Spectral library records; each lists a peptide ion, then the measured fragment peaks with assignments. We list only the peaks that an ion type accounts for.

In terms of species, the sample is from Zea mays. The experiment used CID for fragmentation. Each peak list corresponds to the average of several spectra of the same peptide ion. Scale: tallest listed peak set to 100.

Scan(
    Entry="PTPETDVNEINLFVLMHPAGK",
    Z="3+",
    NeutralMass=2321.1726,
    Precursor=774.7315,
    mz=np.array([372.217, 443.170, 500.266, 509.274, 542.237, 613.830, 640.314, 641.267, 708.689, 740.335, 742.367, 753.397, 852.464, 854.377, 949.480, 949.985, 983.419, 999.531, 1054.018, 1062.530, 1096.504, 1112.617, 1210.545, 1226.655]),
    I=np.array([44, 19, 17, 40, 22, 17, 52, 31, 100, 39, 25, 91, 98, 30, 18, 25, 63, 80, 17, 96, 16, 20, 20, 26]),
    ion=["y(4)", "internal PETD", "y(9)^2+", "y(5)", "internal PETDV", "y(11)^2+", "y(6)", "b(6)", "y(19)^3+", "b(7)", "y(20)^3+", "y(7)", "y(8)", "b(8)", "y(17)^2+", "y(17)^2+ isotope", "b(9)", "y(9)", "y(19)-17^2+", "y(19)^2+", "b(10)", "y(10)", "b(11)", "y(11)"]
)
Conf.: 0.99

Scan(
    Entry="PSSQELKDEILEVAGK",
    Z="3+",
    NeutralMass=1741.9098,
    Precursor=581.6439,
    mz=np.array([374.234, 503.267, 529.213, 551.299, 551.795, 575.631, 616.357, 642.299, 729.438, 736.394, 771.390, 779.908, 823.421, 858.477, 973.508]),
    I=np.array([18, 26, 35, 23, 26, 56, 66, 34, 38, 23, 24, 52, 100, 9, 25]),
    ion=["y(4)", "y(5)", "b(5)", "y(10)^2+", "y(10)^2+ isotope", "prec-18^3+", "y(6)", "b(6)", "y(7)", "y(13)^2+", "y(14)-17^2+", "y(14)^2+", "y(15)^2+", "y(8)", "y(9)"]
)
Conf.: 0.99